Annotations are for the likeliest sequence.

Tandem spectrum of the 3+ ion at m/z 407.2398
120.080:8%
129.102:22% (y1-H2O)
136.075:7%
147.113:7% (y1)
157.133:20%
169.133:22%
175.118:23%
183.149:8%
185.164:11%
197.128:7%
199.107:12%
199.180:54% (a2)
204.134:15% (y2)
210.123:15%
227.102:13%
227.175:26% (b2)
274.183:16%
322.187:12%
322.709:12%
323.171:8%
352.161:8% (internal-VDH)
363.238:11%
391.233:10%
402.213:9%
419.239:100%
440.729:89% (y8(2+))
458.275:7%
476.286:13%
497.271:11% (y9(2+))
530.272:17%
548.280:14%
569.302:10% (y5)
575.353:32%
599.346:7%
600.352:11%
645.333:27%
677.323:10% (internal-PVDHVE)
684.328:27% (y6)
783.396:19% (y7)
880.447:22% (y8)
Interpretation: LLLPVDHVEGK (0.99)
Modified residues: none
Calculated monoisotopic mass: 1218.6972 Da
Mass error: +0.3 ppm
Intensity explained: 41%
Bonds covered: 7 of 10
Measured neutral mass: 1218.698 Da
Stretches of unproven order: H7-E9
Likely also present: AIKYVPEPFR, charge 3, m/z 407.23; its peaks: 175.12 [y1]; 322.19 [y2]; 419.24 [y3]; 476.29 [b4]; 548.28 [y4]; 575.35 [b5]; 645.33 [y5]

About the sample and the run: Anaerobic cultures treated 4 h with 50 µM urolithin M6 or DMSO; cells pelleted, PBS-washed, sonicated in Tris/NaCl lysis buffer with protease inhibitors; soluble proteins analysed by untargeted LC-MS/MS on an Orbitrap Fusion. Experimental condition: material: cell lysate; treatment: vehicle (DMSO); time: 4 h. Peptides were generated by digestion with trypsin. What were the spectra measured on? Orbitrap Fusion.